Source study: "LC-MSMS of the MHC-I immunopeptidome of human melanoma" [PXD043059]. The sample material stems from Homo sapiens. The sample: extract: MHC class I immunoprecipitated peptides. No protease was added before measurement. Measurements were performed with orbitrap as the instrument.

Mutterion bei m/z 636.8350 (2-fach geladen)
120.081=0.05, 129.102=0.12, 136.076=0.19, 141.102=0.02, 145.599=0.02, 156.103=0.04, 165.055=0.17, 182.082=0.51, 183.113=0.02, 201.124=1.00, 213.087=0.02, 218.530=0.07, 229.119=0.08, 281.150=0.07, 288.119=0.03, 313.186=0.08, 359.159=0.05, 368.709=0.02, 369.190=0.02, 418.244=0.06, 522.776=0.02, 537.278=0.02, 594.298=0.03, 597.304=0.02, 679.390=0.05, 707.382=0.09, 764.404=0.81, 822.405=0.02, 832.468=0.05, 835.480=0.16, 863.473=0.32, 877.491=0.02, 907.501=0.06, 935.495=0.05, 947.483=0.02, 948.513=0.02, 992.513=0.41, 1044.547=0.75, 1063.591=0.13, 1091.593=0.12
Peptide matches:
#1 DIPDRPAGIGVY - confident, 99%
PTMs: none; Molecular formula: C57H89N15O18; Theoretical neutral mass: 1271.6510 Da; Error: +3.5 ppm; Intensity explained: 62%; Bonds covered: 8 of 11; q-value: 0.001; From protein: H(+)/Cl(-) exchange transporter 3 (CLCN3, P51790); Residues: 486-497; Taxon: Homo sapiens; Neutral mass: 1271.655 Da
Marked peaks:
a(2) 201.12
y(10) 1044.55
y(1) 182.08
b(10) 992.51
imm(Y) 136.08
a(11) 1063.59
b(11) 1091.59
b(2) 229.12
y(2) 281.15
a(9) 907.50
y(8) 832.47
b(9) 935.50
PDRPAG internal 594.30
y(10)^2+ 522.78
PD internal 213.09
PDR internal 369.19
b(5) 597.30
b(8) 822.41
PDRPA internal 537.28
y(9) 947.48